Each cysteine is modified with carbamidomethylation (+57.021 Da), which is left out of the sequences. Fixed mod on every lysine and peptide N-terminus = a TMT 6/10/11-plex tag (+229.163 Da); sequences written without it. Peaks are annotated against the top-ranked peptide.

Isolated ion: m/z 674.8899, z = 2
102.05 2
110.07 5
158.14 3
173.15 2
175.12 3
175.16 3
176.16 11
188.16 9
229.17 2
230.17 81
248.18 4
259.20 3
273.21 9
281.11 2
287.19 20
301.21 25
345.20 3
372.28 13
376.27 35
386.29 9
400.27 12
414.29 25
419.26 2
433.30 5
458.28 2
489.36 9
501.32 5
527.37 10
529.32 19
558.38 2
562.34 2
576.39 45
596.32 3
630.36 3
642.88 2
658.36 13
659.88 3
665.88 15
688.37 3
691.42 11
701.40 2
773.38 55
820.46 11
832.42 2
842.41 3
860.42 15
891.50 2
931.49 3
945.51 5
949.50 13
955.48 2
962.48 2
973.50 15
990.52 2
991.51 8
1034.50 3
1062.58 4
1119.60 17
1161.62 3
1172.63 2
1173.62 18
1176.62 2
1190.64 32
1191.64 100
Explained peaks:
y1 +K	376.27
y2 +L	489.36
y3 +S	576.39
y4 +D	691.42
y5 +E	820.46
y6 +E	949.50
y7 +L	1062.58
b1 +G	287.19
b2 +L	400.27
b3 +E	529.32
b4 +E	658.36
b5 +D	773.38
b6 +S	860.42
b7 +L	973.50
y3-H2O	558.38
y6-H2O	931.49
b6-H2O	842.41
b7-H2O	955.48
a1	259.20
a2	372.28
a3	501.32
a4	630.36
a6	832.42
a7	945.51
p-H2O^2+	665.88
imm(E)	102.05
tag ion	230.17
Putative IDs:
1. GLEEDSLK 0.99
Calculated mass: 1347.7651 Da; Intensity explained: 55%; Backbone bonds with an ion: 7 of 7; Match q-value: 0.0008

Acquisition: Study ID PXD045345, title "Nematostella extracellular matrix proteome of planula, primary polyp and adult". organism=Nematostella vectensis. Sample details: material: decellularized mesoglea (extracellular matrix). The digestion used trypsin. MS/MS acquired on Q Exactive.